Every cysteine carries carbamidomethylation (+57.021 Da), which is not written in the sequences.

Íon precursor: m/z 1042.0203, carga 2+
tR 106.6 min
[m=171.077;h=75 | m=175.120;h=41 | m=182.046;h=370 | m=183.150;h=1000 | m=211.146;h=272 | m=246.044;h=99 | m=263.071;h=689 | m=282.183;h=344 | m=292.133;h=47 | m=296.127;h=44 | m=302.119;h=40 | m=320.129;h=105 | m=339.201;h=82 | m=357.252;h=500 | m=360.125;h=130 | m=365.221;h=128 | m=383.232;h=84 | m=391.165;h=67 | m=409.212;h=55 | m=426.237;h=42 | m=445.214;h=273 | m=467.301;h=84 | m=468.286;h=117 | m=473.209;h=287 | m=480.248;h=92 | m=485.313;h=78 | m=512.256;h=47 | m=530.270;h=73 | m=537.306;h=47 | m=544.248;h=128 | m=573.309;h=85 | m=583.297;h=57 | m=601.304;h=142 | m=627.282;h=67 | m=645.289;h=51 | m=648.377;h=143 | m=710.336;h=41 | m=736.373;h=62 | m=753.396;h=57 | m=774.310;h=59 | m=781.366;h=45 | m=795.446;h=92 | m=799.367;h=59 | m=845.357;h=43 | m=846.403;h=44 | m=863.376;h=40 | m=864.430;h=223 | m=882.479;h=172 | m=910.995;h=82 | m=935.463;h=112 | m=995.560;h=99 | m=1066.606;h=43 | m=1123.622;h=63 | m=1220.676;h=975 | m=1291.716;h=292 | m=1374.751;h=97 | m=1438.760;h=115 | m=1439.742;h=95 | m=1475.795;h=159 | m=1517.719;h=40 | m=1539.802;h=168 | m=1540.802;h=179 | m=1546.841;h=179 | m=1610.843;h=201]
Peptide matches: {"DM[Oxidation]PIATM[Oxidation]APGALSFYQPLK": "99%"}
Mass error: +4.5 ppm; Matched intensity: 82%; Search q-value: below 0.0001; Precursor neutral mass: 2082.026 Da
Explained peaks:
[m=171.077;h=75 (n/a) | m=175.120;h=41 (n/a) | m=182.046;h=370 (n/a) | m=183.150;h=1000 (internal PI-CO) | m=211.146;h=272 (internal PI) | m=246.044;h=99 (n/a) | m=263.071;h=689 (b2) | m=282.183;h=344 (internal PIA) | m=292.133;h=47 (internal YQ) | m=296.127;h=44 (b3-CH4SO) | m=302.119;h=40 (internal ATM[Oxidation]-H2O) | m=320.129;h=105 (internal ATM[Oxidation]) | m=339.201;h=82 (n/a) | m=357.252;h=500 (y3) | m=360.125;h=130 (b3) | m=365.221;h=128 (n/a) | m=383.232;h=84 (internal PIAT) | m=391.165;h=67 (internal ATM[Oxidation]A) | m=409.212;h=55 (b4-CH4SO) | m=426.237;h=42 (internal PGALS) | m=445.214;h=273 (a4) | m=467.301;h=84 (y4-H2O) | m=468.286;h=117 (y4-NH3) | m=473.209;h=287 (b4) | m=480.248;h=92 (b5-CH4SO) | m=485.313;h=78 (y4) | m=512.256;h=47 (n/a) | m=530.270;h=73 (internal PIATM[Oxidation]) | m=537.306;h=47 (n/a) | m=544.248;h=128 (b5) | m=573.309;h=85 (internal PGALSF) | m=583.297;h=57 (n/a) | m=601.304;h=142 (internal PIATM[Oxidation]A) | m=627.282;h=67 (b6-H2O) | m=645.289;h=51 (b6) | m=648.377;h=143 (y5) | m=710.336;h=41 (n/a) | m=736.373;h=62 (n/a) | m=753.396;h=57 (n/a) | m=774.310;h=59 (n/a) | m=781.366;h=45 (n/a) | m=795.446;h=92 (y6) | m=799.367;h=59 (b8-CH4SO) | m=845.357;h=43 (b8-H2O) | m=846.403;h=44 (n/a) | m=863.376;h=40 (b8) | m=864.430;h=223 (n/a) | m=882.479;h=172 (y7) | m=910.995;h=82 (y17++) | m=935.463;h=112 (n/a) | m=995.560;h=99 (y8) | m=1066.606;h=43 (y9) | m=1123.622;h=63 (y10) | m=1220.676;h=975 (y11) | m=1291.716;h=292 (y12) | m=1374.751;h=97 (y13-CH4SO) | m=1438.760;h=115 (y13) | m=1439.742;h=95 (n/a) | m=1475.795;h=159 (y14-CH4SO) | m=1517.719;h=40 (n/a) | m=1539.802;h=168 (y14) | m=1540.802;h=179 (y14 13C) | m=1546.841;h=179 (y15-CH4SO) | m=1610.843;h=201 (y15)]

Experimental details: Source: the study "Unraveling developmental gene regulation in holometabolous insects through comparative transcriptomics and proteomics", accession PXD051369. Sampled organism(s): Bombyx mori. The sample: material: whole animal; time: egg, freshly laid (white); stage: egg. Peptides were produced with trypsin as the protease. The peptide ions were fragmented by HCD; the mass spectrometer was Orbitrap Exploris 480.